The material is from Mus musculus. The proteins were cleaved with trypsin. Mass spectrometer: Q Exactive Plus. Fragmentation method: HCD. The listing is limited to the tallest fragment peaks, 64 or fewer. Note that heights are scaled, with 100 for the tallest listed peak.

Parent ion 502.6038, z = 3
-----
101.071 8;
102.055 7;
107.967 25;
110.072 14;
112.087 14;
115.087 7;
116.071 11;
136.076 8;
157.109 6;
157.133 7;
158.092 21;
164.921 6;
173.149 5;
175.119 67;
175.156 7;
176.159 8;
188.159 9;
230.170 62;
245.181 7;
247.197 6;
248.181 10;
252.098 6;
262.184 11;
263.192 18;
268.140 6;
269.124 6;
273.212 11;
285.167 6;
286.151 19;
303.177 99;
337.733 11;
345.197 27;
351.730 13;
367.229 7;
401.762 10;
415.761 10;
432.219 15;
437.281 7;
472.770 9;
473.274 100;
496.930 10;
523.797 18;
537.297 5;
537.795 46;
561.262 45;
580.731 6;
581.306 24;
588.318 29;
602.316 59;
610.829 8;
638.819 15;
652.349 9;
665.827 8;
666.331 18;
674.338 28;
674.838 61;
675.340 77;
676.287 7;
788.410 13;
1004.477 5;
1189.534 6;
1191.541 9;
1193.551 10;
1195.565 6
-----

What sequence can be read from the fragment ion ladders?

Precursor record: m/z 502.6038 | charge 3+ | neutral mass 1504.790 Da.

The y ladder begins at 19.018 (water plus a proton) and is read from the C-terminus:
y1 175.119: +156.101 = R
y2 303.177: +128.058 = Q
y3 432.219: +129.042 = E
y4 561.262: +129.043 = E
y5 676.287: +115.025 = D
Mass difference, last y ion to MH+: 829.51 = an unassigned stretch

These singly charged ions give only part of the sequence: <gap 829.51>DEEQR.

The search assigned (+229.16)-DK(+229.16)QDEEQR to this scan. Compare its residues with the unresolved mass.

- (+229.16)-DK(+229.16)Q: calculated 829.506, observed 829.51
Its calculated mass is 1504.789 Da, and the precursor gives 1504.790.

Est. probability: 0.99
Peak labels: 101.071 (Q immonium), 102.055 (E immonium), 112.087 (R-NH3 immonium), 157.109 (y(1)-H2O), 158.092 (y(1)-NH3), 175.119 (y(1)), 230.170 (whole tag), 285.167 (y(2)-H2O), 286.151 (y(2)-NH3), 303.177 (y(2)), 345.197 (b(1)), 351.730 (b(2)^2+), 415.761 (b(3)^2+), 432.219 (y(3)), 473.274 (b(4)^2+), 496.930 (parent-NH3^3+), 537.795 (b(5)^2+), 561.262 (y(4)), 581.306 (y(7)^2+), 602.316 (b(6)^2+), 676.287 (y(5))